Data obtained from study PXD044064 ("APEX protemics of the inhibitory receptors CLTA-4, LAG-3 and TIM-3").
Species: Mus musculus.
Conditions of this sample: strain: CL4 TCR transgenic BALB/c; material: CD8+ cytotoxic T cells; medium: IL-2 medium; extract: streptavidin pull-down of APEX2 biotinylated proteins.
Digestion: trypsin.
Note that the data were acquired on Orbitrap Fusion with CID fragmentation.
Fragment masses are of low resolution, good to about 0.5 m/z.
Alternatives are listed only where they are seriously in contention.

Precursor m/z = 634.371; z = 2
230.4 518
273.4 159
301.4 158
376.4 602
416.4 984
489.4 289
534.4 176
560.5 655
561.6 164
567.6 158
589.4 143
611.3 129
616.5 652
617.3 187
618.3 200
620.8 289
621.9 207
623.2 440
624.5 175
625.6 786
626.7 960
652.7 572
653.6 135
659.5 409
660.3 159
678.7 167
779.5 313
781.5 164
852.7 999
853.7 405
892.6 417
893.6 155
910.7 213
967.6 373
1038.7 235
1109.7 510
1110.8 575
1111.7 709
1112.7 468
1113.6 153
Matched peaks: 376.4 y1, 489.4 y2, 652.7 y3, 781.5 y4, 852.7 y5, 967.6 y6, 301.4 b1, 416.4 b2, 616.5 b4, 779.5 b5, 892.6 b6, 273.4 a1, 625.6 prec-H2O^2, 617.3 b4 M+1, 653.6 y3 M+1, 853.7 y5 M+1, 893.6 b6 M+1
Assignment: [TMT6plex]-AN[Deamidated]AEYIK[TMT6plex] (prob. 99%)
Mods: a TMT 6/10/11-plex tag on the N-terminus, deamidation on N2 and a TMT 6/10/11-plex tag on K7
Matched intensity: 48%
Cleavages seen: 6 of 6
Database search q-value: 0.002
Neutral mass: 1266.727 Da